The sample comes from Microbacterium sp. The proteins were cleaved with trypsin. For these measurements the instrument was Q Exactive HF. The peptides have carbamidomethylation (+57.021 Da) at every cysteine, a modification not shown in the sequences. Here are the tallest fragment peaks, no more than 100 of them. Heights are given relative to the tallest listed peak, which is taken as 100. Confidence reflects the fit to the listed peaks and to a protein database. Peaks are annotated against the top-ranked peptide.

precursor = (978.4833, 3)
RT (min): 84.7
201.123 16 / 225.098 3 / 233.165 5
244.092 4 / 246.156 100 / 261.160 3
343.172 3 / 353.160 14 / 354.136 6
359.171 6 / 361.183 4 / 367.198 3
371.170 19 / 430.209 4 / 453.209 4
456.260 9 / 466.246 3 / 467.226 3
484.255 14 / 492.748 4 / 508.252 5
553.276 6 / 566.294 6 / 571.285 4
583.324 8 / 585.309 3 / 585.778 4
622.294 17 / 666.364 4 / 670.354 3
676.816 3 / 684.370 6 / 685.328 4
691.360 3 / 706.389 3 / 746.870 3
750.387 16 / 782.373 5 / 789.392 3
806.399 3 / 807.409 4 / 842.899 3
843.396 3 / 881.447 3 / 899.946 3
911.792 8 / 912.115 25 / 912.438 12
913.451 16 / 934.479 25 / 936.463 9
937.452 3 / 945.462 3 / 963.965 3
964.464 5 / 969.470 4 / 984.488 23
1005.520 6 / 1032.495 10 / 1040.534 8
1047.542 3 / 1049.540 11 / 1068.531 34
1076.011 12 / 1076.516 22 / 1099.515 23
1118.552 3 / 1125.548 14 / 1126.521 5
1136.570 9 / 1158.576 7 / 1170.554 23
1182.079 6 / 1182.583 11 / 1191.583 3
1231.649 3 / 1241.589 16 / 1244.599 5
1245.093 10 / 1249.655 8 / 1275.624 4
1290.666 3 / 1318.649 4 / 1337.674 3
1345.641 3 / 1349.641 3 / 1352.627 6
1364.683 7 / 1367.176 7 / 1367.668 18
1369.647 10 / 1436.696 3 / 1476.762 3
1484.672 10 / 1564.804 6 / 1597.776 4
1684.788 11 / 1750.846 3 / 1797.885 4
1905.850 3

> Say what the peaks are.
y2 +AR = 246.156, y3 +D = 361.183, y4 +F = 508.252, y5 +N = 622.294, y6 +K = 750.387, y7 +Y = 913.451, y8 +A = 984.488, y8++ = 492.748, y9 +D = 1099.515, y10 +A = 1170.554, y10++ = 585.778, y11 +A = 1241.589, y12 +Q = 1369.647, y12++ = 685.328, y13 +D = 1484.672, y14 +L = 1597.776, y15 +S = 1684.788, y15++ = 842.899, y16 +I = 1797.885, y17++ +E = 963.965, y18++ +H = 1032.495, y19++ +S = 1076.011, y20++ +V = 1125.548, y21++ +I = 1182.079, y23++ +SW = 1318.649, y24++ +P = 1367.176, y25+++ +T = 945.462, b2 +VT = 201.123, b5 +PSW = 571.285, b6 +I = 684.370, b10 = 1136.570, b11 +I = 1249.655, b14 +SLD = 1564.804, y3-H2O = 343.172, y12-NH3 = 1352.627, y12-NH3++ = 676.816, b4-H2O = 367.198, b5-H2O = 553.276, b6-H2O = 666.364, b10-H2O = 1118.552, b11-H2O = 1231.649, internal SH = 225.098, internal PSW-H2O = 353.160, internal PSW = 371.170, internal VSHE = 453.209, internal SHEI = 467.226, internal PSWI = 484.255, internal PSWIV = 583.324, internal PSWIVS = 670.354, y15++ M+1 = 843.396, y17++ M+1 = 964.464, y19++ M+1 = 1076.516, y21++ M+1 = 1182.583, y24++ M+1 = 1367.668

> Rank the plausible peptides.
VTPSWIVSHEISLDQAADAYKNFDAR
Confidence: very high, 99%
Likely co-fragmented peptide: DQETREPLVPFNASGTDAAPMGAFAAAAK (3+), giving b2 = 244.092, y8 = 706.389, y10 = 934.479, y11 = 1005.520, b9 = 1068.531, y13 = 1191.583